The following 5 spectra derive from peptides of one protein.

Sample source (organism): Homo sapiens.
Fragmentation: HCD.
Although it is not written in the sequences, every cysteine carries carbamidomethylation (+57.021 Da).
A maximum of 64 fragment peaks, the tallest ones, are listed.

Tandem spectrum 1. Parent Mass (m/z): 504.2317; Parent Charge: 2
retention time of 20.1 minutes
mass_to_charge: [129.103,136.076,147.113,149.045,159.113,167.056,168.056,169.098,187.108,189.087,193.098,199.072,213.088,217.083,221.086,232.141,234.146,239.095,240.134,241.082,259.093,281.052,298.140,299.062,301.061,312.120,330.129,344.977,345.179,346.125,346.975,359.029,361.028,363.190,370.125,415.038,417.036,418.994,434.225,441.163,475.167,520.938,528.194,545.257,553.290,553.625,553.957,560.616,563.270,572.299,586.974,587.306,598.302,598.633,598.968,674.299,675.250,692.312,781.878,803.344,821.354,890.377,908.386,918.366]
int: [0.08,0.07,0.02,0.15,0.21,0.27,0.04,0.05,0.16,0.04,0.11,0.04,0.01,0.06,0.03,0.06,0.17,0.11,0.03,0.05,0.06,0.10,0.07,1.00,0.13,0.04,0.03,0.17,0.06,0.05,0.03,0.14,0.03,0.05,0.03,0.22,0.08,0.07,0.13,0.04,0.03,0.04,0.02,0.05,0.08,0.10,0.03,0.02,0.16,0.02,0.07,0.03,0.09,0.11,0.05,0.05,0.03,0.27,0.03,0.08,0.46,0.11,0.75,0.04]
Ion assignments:
mz,ion
129.103,y(1)-H2O
147.113,y(1)
159.113,a(2)
169.098,b(2)-H2O
187.108,b(2)
189.087,int(SE-CO)
199.072,int(SE-H2O)
217.083,int(SE)
234.146,y(2)
241.082,int(EE-H2O)
259.093,int(EE)
298.140,b(3)-H2O
312.120,int(EEA-H2O)
330.129,int(EEA)
345.179,y(3)-H2O
346.125,int(SEE)
363.190,y(3)
434.225,y(4)
475.167,int(SEEE)
545.257,y(5)-H2O
563.270,y(5)
674.299,y(6)-H2O
692.312,y(6)
803.344,y(7)-H2O
821.354,y(7)
890.377,y(8)-H2O
908.386,y(8)
Suggested sequence: VSEEEAESK, probability 99%

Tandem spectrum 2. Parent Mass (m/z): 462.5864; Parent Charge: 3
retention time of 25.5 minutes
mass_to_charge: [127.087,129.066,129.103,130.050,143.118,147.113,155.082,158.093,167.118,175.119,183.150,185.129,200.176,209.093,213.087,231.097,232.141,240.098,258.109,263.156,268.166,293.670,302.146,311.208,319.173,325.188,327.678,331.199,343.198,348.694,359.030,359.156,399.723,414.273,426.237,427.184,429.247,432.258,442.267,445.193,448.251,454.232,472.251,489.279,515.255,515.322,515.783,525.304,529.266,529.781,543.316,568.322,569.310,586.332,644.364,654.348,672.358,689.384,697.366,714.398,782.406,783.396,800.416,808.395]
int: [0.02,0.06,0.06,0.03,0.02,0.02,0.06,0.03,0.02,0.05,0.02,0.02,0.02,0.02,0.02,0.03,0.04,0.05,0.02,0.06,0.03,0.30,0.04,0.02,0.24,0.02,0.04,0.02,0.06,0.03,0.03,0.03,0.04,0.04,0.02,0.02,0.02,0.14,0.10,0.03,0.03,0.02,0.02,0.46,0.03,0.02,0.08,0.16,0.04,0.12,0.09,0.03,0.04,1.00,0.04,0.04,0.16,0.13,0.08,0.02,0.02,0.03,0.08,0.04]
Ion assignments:
mz,ion
127.087,int(PG-CO)
155.082,int(PG)
158.093,y(1)-NH3
175.119,y(1)
200.176,a(2)
213.087,int(TE-H2O)
231.097,int(TE)
232.141,y(2)
240.098,int(EQ-H2O)
258.109,int(EQ)
263.156,b(5)-H2O^2+
268.166,int(PGL)
293.670,y(6)^2+
302.146,y(3)-NH3
319.173,y(3)
325.188,b(3)-H2O
327.678,b(6)-H2O^2+
343.198,b(3)
348.694,y(7)-H2O^2+
359.156,int(TEQ)
414.273,a(4)
432.258,y(4)
442.267,b(4)
445.193,int(DVTE)
472.251,y(5)-NH3
489.279,y(5)
515.322,a(5)
525.304,b(5)-H2O
543.316,b(5)
568.322,y(6)-H2O
569.310,y(6)-NH3
586.332,y(6)
644.364,a(6)
654.348,b(6)-H2O
672.358,b(6)
697.366,y(7)-NH3
714.398,y(7)
782.406,b(7)-H2O
783.396,b(7)-NH3
800.416,b(7)
Suggested sequence: KVDVTEQPGLSGR, probability 99%

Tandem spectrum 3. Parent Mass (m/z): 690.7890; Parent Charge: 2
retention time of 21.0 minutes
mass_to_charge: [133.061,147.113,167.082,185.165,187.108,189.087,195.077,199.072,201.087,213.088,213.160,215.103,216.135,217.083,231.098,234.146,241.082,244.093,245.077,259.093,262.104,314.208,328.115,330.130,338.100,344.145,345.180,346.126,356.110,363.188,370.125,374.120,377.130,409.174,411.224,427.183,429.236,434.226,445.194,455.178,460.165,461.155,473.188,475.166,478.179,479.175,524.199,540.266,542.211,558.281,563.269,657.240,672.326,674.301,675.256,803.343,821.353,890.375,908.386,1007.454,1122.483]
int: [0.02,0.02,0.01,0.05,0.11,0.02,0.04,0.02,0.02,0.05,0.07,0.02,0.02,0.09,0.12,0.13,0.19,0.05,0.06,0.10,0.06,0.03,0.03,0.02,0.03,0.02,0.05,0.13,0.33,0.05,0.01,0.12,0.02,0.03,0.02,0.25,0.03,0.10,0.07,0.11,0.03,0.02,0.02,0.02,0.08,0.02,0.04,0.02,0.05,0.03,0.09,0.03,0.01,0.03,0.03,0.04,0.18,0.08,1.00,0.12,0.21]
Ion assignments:
mz,ion
147.113,y(1)
187.108,int(VS)
189.087,int(SE-CO)
199.072,int(SE-H2O)
201.087,int(EA)
215.103,int(DV)
216.135,y(2)-H2O
217.083,int(SE)
231.098,a(2)
234.146,y(2)
241.082,b(2)-H2O
245.077,int(ED)
259.093,b(2)
330.130,int(EEA)
344.145,int(EDV)
345.180,y(3)-H2O
346.126,a(3)
356.110,b(3)-H2O
363.188,y(3)
374.120,b(3)
434.226,y(4)
445.194,a(4)
455.178,b(4)-H2O
473.188,b(4)
475.166,int(SEEE)
542.211,b(5)-H2O
563.269,y(5)
674.301,y(6)-H2O
803.343,y(7)-H2O
821.353,y(7)
890.375,y(8)-H2O
908.386,y(8)
1007.454,y(9)
1122.483,y(10)
Suggested sequence: EEDVSEEEAESK, probability 99%

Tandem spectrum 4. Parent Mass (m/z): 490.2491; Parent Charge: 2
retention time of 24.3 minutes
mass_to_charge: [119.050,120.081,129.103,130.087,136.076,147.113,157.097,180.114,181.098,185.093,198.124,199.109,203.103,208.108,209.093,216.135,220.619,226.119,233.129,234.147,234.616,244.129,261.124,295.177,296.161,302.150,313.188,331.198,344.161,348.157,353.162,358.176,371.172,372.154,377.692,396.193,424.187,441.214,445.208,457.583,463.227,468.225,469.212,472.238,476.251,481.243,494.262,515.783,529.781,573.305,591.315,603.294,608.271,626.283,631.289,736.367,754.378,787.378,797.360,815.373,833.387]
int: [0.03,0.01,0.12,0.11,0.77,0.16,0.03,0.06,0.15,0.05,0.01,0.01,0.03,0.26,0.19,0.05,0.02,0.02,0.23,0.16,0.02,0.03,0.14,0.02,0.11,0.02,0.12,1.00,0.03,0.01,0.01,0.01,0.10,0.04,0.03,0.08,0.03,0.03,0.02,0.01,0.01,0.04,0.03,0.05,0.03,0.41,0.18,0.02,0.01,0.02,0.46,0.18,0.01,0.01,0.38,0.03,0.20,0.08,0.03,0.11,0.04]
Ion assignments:
mz,ion
129.103,y(1)-H2O
130.087,y(1)-NH3
136.076,imm(Y)
147.113,y(1)
157.097,int(PS-CO)
185.093,int(PS)
198.124,a(2)
208.108,b(2)-H2O
209.093,b(2)-NH3
216.135,y(2)-H2O
226.119,b(2)
233.129,int(PY-CO)
234.147,y(2)
261.124,int(PY)
296.161,y(5)^2+
313.188,y(3)-H2O
331.198,y(3)
348.157,int(YPS)
358.176,int(PYP)
371.172,b(3)-H2O
372.154,b(3)-NH3
377.692,y(6)^2+
424.187,int(YPY)
445.208,int(PYPS)
468.225,b(4)-H2O
469.212,b(4)-NH3
476.251,y(4)-H2O
481.243,precursor-H2O^2+
494.262,y(4)
573.305,y(5)-H2O
591.315,y(5)
631.289,b(5)-H2O
736.367,y(6)-H2O
754.378,y(6)
815.373,b(7)-H2O
833.387,b(7)
Suggested sequence: QPYPYPSK, probability 99%

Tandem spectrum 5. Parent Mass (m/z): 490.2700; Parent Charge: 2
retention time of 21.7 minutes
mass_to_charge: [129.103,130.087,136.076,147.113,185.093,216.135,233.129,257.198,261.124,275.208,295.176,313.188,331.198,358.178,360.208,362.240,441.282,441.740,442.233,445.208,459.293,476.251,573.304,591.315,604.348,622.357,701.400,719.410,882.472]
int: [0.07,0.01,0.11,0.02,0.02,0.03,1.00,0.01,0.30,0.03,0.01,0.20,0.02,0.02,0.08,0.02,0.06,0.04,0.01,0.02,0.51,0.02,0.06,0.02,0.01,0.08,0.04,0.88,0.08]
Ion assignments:
mz,ion
129.103,y(1)-H2O
130.087,y(1)-NH3
136.076,imm(Y)
147.113,y(1)
185.093,int(PS)
216.135,int(SK)
233.129,a(2)
257.198,y(2)-H2O
261.124,b(2)
275.208,y(2)
295.176,int(PSK-H2O)
313.188,int(PSK)
358.178,b(3)
360.208,y(6)^2+
362.240,y(3)
441.282,y(4)-H2O
441.740,y(7)^2+
445.208,int(PYPS)
459.293,y(4)
476.251,int(YPSK)
573.304,int(PYPSK)
604.348,y(5)-H2O
622.357,y(5)
701.400,y(6)-H2O
719.410,y(6)
882.472,y(7)
Suggested sequence: PYPYPSKK, probability 99%

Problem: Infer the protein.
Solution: Thioredoxin-related transmembrane protein 1 (TMX1, Q9H3N1).

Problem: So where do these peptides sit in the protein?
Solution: KVDVTEQPGLSGR (82-94), QPYPYPSK (215-222), PYPYPSKK (216-223), EEDVSEEEAESK (243-254), VSEEEAESK (246-254).

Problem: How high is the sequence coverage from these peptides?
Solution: 34 of the 280 residues, or 12%.